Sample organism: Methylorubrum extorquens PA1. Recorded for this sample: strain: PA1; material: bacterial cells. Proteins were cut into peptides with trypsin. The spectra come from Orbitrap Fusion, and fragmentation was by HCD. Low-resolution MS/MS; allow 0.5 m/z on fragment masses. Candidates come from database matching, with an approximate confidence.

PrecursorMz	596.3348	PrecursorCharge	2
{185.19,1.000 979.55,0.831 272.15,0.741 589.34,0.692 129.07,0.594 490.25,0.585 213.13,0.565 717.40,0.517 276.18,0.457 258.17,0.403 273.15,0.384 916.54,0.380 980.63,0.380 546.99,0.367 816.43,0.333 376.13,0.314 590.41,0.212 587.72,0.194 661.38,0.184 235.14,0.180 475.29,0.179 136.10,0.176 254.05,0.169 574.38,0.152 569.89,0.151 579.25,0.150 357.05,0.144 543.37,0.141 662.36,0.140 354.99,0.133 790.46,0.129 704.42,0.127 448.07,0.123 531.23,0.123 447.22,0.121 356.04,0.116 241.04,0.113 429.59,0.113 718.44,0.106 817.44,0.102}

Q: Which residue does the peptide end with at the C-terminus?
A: Lysine (K)

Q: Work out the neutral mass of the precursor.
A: 1190.655 Da, from (m/z − 1.00728) × 2.

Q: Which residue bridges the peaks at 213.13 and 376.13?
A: The residue matching the gap of 163.00 is tyrosine (Y), residue mass 163.06.

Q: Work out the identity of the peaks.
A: a2 at 185.19, y8 at 979.55, y5 at 589.34, y1-H2O at 129.07, y8++ at 490.25, b2 at 213.13, y6 at 717.40, y2 at 276.18, y2-H2O at 258.17, b8 at 916.54, y8 iso1 at 980.63, y9++ at 546.99, y7 at 816.43, b3 at 376.13, y5 iso1 at 590.41, b4 at 475.29, Imm-Y at 136.10, a4 at 447.22, y6 iso1 at 718.44, y7 iso1 at 817.44

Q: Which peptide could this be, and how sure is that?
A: VIYVKPTDEK
Probability correct: 99%